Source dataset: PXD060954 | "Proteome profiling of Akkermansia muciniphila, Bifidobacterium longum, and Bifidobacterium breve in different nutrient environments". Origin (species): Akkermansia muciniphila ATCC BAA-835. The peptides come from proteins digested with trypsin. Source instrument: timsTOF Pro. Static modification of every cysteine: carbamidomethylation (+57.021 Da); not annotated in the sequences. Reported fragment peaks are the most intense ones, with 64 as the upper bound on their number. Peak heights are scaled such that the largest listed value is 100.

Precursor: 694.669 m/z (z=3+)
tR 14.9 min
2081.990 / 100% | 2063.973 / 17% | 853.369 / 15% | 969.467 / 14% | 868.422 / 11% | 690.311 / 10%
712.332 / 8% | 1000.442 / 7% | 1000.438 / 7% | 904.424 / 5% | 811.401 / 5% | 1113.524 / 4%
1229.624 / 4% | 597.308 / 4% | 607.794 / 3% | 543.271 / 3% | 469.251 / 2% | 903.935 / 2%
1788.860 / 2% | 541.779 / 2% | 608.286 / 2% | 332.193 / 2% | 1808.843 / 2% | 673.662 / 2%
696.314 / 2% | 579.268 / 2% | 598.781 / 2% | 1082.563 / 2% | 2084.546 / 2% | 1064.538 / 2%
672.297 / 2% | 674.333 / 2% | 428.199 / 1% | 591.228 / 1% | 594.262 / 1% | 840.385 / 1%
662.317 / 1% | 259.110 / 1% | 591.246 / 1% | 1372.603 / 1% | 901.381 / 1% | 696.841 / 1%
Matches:
1. M[+15.9949]KGEEVYFLTGVDQHGQK (99%)
Elemental formula: C91H140N24O30S
Theoretical neutral mass: 2080.9888 Da
Bond coverage: 13 of 17
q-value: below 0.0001
Measured neutral mass: 2080.985 Da
Order taken from the database: M1-K2, G3-E5, Q17-K18
Peak annotations:
m/z 259.110: b2-NH3
m/z 332.193: y3
m/z 469.251: y4
m/z 541.779: y10++
m/z 591.246: b5
m/z 597.308: y5
m/z 598.781: b10-H2O++
m/z 607.794: b10++
m/z 662.317: a6
m/z 672.297: b6-H2O
m/z 690.311: b6
m/z 696.841: y12++
m/z 712.332: y6
m/z 811.401: y7
m/z 853.369: b7
m/z 868.422: y8
m/z 903.935: y16++
m/z 904.424: b16++
m/z 969.467: y9
m/z 1000.442: b8
m/z 1064.538: y10-H2O
m/z 1082.563: y10
m/z 1113.524: b9
m/z 1229.624: y11
m/z 1788.860: y16-H2O
m/z 2081.990: p